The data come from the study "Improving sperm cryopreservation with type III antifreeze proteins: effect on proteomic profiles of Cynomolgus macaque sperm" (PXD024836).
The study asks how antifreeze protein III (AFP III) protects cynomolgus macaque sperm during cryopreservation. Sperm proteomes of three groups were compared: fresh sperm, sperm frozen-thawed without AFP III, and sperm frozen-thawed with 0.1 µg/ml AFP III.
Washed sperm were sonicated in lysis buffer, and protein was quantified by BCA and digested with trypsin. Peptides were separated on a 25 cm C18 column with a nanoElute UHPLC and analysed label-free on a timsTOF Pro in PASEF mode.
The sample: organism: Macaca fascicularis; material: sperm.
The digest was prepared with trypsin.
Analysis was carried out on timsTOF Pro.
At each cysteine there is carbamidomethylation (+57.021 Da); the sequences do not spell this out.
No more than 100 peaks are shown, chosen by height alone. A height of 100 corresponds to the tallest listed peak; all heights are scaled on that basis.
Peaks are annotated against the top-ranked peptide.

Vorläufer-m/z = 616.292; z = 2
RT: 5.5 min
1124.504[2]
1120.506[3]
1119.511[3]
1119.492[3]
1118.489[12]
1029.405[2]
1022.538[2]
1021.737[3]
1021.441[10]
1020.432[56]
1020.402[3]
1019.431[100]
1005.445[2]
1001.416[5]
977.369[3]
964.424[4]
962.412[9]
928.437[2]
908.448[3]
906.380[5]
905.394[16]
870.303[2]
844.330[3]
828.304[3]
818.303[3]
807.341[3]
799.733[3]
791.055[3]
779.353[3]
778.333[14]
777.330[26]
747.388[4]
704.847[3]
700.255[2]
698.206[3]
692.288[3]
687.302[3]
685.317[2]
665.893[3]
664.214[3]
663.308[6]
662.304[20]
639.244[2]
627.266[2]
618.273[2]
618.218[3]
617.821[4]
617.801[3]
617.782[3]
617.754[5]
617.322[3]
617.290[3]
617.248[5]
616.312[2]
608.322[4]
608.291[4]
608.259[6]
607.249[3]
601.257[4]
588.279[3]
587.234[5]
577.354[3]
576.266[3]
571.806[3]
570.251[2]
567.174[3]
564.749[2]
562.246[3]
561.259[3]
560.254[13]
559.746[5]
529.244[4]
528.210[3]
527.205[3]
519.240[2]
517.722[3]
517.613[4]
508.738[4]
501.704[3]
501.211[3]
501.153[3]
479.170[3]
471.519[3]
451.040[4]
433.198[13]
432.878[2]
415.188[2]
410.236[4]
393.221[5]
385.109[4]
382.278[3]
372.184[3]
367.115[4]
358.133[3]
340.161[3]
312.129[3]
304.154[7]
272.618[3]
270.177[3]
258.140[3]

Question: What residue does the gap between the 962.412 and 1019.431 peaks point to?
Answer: With a residue mass of 57.021, glycine (G) matches the gap of 57.019.

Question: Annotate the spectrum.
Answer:
304.154  y2
433.198  y3
662.304  y5
777.330  y6
905.394  y7
962.412  y8
1019.431  y9
1118.489  y10
559.746  y10²⁺
270.177  b3
928.437  b9
415.188  y3-H2O
1001.416  y9-H2O
501.211  y9-H2O²⁺
501.704  y9-NH3²⁺
358.133  internal GGQD
663.308  y5 13C
778.333  y6 13C
1020.432  y9 13C
1021.441  y9 13C2
1119.492  y10 13C

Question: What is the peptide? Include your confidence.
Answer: IVGGQDTQEER (0.99)

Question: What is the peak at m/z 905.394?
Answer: m/z 905.394 corresponds to y7, i.e. the last 7 residues (QDTQEER), charge 1+.